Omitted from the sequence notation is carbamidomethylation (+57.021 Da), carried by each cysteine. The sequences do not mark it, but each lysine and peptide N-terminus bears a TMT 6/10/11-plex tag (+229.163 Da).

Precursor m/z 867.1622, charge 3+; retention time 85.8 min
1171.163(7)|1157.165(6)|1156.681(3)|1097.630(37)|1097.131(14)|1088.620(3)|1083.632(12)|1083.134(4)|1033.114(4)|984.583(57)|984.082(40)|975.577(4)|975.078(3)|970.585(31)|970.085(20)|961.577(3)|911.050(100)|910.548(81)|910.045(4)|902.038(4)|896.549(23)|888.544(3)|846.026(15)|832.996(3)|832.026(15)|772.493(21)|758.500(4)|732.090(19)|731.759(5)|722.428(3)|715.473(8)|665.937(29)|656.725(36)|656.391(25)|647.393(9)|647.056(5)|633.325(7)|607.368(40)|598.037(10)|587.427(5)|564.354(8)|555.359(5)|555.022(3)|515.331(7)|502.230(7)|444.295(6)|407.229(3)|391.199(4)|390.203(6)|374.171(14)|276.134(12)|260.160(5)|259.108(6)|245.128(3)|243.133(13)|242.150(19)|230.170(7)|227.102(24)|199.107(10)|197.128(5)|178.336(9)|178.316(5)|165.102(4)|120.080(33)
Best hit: KLTGKDVNFEFPEFQL
Probability: 0.99
Formula: C114[13C]12H194N23[15N]3O32; Calculated monoisotopic mass: 2598.4666 Da; Error: -0.7 ppm; Explained intensity: 57%; Cleavages seen: 9 of 15; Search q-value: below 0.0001; Source protein: Small ribosomal subunit protein eS7 (RPS7, P62081); Location: 179-194; Neutral mass: 2598.465 Da; Stretches of unproven order: L2-D6, P12-E13, Q15-L16
Peak annotations:
| m/z | ion |
|---|---|
| 911.050 | b10^2+ 13C |
| 910.548 | b10^2+ |
| 984.583 | b11^2+ 13C |
| 984.082 | b11^2+ |
| 1097.630 | b13^2+ 13C |
| 120.080 | Imm-F |
| 665.937 | b6^2+ |
| 772.493 | b8^2+ |
| 242.150 | y2-H2O |
| 846.026 | b9^2+ |
| 1097.131 | b13^2+ |
| 374.171 | internal EFP |
| 243.133 | y2-NH3 |
| 715.473 | b7^2+ |
| 230.170 | whole tag |
| 633.325 | y5 |
| 502.230 | internal PEFQ |
| 390.203 | y3-NH3 |
| 587.427 | b1 |
| 260.160 | y2 |
| 975.577 | b11-NH3^2+ |
| 902.038 | b10-NH3^2+ |
| 975.078 | b11-H2O^2+ |
| 1088.620 | b13-NH3^2+ |
| 407.229 | y3 |

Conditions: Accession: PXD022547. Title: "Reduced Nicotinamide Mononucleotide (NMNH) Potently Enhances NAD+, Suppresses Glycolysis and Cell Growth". The sample comes from Homo sapiens. Sample details: material: cultured cells. Peptides were generated by digestion with trypsin. Note that the data were acquired on Orbitrap Fusion Lumos with HCD fragmentation.